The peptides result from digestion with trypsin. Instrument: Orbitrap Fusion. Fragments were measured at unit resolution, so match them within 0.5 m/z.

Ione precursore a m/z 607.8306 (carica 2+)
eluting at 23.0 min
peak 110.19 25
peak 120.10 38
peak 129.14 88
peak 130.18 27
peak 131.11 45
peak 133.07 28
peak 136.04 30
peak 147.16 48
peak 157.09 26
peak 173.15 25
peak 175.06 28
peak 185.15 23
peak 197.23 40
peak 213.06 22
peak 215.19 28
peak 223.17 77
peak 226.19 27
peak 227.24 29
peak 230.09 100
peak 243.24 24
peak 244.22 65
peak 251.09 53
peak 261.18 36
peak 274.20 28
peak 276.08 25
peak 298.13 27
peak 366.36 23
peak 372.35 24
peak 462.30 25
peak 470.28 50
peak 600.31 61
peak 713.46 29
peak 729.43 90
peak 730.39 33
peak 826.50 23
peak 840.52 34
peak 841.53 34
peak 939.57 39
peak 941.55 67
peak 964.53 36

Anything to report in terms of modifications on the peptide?
The answer is no.

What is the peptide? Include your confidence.
HIDYAIQINK 99%

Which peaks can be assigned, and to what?
y1: 147.16
y2: 261.18
y8: 964.53
b2: 251.09
b3: 366.36
b5: 600.31
b6: 713.46
y1-H2O: 129.14
y2-H2O: 243.24
a2: 223.17
immonium Y: 136.04

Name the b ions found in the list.
b2, b3, b5 and b6.

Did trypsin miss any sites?
No, none.

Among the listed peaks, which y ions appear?
y1, y2 and y8.

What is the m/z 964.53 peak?
m/z 964.53 is y8: the last 8 residues (DYAIQINK), charge 1+.